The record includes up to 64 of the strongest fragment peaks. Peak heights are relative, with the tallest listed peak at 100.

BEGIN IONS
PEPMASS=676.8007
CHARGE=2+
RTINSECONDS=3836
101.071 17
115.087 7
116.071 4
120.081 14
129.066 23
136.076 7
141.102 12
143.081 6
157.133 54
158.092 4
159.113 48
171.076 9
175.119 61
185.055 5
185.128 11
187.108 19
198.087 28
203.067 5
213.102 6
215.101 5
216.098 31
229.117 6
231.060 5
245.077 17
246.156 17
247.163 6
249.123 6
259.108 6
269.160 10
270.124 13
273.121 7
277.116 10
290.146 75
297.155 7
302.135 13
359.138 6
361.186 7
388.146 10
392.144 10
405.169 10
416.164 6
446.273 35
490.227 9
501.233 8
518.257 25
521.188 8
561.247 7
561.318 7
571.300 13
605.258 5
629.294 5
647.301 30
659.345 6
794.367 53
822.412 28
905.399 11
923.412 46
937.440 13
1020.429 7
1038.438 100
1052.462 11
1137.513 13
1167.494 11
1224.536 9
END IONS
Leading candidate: GASVDEFELDDR, probability 0.99
Chemical formula: C56H85N15O24
Precursor error: -1.7 ppm
Bonds covered: 10 of 11
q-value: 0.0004
From protein: Lysine biosynthesis protein LysX (lysX, A0A558G954)
Location: 207-218
Protein's organism: Haloferax volcanii
Precursor neutral mass: 1351.587 Da
What each peak is:
y1 175.119
y2 290.146
y3 405.169
y4 518.257
y5 647.301
y6 794.367
y7 923.412
y8 1038.438
y9 1137.513
y10 1224.536
b2 129.066
b3 216.098
y1-NH3 158.092
y2-NH3 273.121
y3-NH3 388.146
y4-NH3 501.233
y5-H2O 629.294
y7-H2O 905.399
y8-H2O 1020.429
b3-H2O 198.087
b4-H2O 297.155
a2 101.071
int SV-CO 159.113
int SV 187.108
int DD-CO 203.067
int VD 215.101
int LD 229.117
int DD 231.060
int DE 245.077
int EF-CO 249.123
int EF-H2O 259.108
int EF 277.116
int SVD 302.135
int DEF 392.144
int DEFE 521.188
immonium F 120.081

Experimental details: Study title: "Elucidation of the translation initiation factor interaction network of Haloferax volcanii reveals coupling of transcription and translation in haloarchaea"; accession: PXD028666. Sampled organism(s): Haloferax volcanii. Experimental condition: material: cytoplasmic extract, nickel affinity eluate; extract: His6-tag co-affinity isolation, tryptic digest. Proteins were cut into peptides with trypsin. Acquisition: HCD on LTQ Orbitrap Velos.